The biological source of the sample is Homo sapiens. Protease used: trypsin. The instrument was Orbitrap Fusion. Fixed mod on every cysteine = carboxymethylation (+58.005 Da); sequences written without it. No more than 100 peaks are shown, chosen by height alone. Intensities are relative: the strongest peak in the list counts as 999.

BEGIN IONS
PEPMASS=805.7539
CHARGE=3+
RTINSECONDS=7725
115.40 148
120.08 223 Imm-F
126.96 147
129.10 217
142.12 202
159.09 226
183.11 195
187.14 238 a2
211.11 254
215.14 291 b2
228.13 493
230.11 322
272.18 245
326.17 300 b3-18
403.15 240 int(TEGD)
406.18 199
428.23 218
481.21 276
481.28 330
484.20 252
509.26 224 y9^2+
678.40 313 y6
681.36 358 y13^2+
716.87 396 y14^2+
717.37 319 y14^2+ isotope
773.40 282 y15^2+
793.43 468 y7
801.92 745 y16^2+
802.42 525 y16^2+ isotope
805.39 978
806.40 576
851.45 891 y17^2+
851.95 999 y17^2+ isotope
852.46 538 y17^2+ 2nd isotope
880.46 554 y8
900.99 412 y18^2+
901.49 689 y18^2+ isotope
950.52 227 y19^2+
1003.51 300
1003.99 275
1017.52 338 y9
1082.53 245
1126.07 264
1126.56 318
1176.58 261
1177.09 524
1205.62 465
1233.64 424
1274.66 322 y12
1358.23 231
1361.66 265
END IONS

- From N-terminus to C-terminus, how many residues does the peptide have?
  Residue count: 24.

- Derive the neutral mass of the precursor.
  First m/z − 1.00728, then × 3: 2414.240 Da.

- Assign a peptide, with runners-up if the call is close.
  ITEGDVVVGIASSGLHSN[Deamidated]GFSLVR
Estimated probability: 98%

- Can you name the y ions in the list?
  y6, y7, y8, y9, y12, y13, y14, y15, y16, y17, y18 and y19.

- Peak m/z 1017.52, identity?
  The ion y9 accounts for m/z 1017.52: the last 9 residues (HSNGFSLVR), charge 1+.

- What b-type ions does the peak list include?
  b2.